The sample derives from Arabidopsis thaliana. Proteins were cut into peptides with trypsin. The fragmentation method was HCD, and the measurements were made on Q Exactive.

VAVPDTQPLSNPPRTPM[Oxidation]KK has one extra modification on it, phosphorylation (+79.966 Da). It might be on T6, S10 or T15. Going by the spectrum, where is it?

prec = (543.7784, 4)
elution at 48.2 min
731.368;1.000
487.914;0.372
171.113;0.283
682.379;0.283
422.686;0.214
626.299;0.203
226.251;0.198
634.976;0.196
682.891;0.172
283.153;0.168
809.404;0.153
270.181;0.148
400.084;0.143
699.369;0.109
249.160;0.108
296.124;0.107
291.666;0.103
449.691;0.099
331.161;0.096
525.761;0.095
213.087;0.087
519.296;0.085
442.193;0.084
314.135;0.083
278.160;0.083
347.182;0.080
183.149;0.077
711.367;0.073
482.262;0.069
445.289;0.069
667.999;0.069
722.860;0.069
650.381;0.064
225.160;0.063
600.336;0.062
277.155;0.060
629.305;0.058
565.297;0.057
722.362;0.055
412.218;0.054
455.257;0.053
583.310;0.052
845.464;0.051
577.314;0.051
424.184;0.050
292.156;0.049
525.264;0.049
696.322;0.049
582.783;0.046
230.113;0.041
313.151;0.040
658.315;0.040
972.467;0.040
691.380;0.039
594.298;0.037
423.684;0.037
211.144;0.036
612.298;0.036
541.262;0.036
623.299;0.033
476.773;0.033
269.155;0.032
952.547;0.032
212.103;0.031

The modification lies on T15, hence VAVPDTQPLSNPPRT[Phospho]PM[Oxidation]KK. A modification at T15 accounts for y8^2+ at 525.761 and y9^2+ at 582.783, whereas one at S10 does not. The ion evidence from y12^3+ at 487.914, y10^2+ at 626.299 and y12^2+ at 731.368 matches a modified T15 and not a modification on T6.

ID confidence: 0.99
Peaks accounted for: 519.30 y4, 525.76 y8^2+, 582.78 y9^2+, 626.30 y10^2+, 731.37 y12^2+, 487.91 y12^3+, 634.98 y16^3+, 668.00 y17^3+, 171.11 b2, 270.18 b3, 482.26 b5, 583.31 b6, 711.37 b7, 952.55 y8-H3PO4, 476.77 y8-H3PO4^2+, 577.31 y10-H3PO4^2+, 594.30 y10-CH4SO^2+, 682.38 y12-H3PO4^2+, 699.37 y12-CH4SO^2+, 722.36 y12-H2O^2+, 722.86 y12-NH3^2+, 565.30 b6-H2O, 183.15 int PL-CO, 211.14 int PL, 212.10 int NP, 213.09 int PD, 230.11 int TQ, 296.12 int PDT-H2O, 314.14 int PDT, 412.22 int PLSN, 442.19 int PDTQ